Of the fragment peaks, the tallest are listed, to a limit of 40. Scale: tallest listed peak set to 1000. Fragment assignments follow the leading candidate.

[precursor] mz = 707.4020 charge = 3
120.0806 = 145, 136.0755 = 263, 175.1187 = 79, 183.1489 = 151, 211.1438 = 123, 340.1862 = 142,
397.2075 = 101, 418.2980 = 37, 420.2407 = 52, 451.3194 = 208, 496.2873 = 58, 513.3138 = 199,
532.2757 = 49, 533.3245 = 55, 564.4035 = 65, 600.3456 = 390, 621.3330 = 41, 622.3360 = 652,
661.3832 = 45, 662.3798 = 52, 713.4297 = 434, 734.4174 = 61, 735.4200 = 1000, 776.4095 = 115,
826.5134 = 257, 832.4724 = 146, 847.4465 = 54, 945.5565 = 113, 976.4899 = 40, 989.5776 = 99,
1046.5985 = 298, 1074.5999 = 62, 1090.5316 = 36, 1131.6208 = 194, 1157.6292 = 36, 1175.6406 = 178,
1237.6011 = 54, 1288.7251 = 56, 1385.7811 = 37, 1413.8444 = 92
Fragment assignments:
- y1, 175.1187
- y4, 513.3138
- y5, 600.3456
- y6, 713.4297
- y7, 826.5134
- y8, 989.5776
- y9, 1046.5985
- y10, 1175.6406
- y11, 1288.7251
- y12, 1385.7811
- b3, 622.3360
- b4, 735.4200
- b5, 832.4724
- b6, 945.5565
- b7, 1074.5999
- b8, 1131.6208
- y4-NH3, 496.2873
- y10-H2O, 1157.6292
- internal-IP-CO, 183.1489
- internal-IP, 211.1438
- internal-PLE, 340.1862
- internal-PLEG, 397.2075
- Y immonium, 136.0755
Top hit: [+304.2071]-TTDIPLEGYLLSPIQR [99%]
Formula: C90[13C]7H159N21[15N]2O29; Calculated monoisotopic mass: 2119.1850 Da; Precursor mass error: -0.4 ppm; Share of listed intensity explained: 81%; Observed mass: 2119.184 Da

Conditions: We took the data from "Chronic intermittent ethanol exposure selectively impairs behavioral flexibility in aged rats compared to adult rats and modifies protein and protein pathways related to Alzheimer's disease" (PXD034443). The specimen is from Rattus norvegicus. Peptides were produced with trypsin as the protease. Run on Q Exactive HF.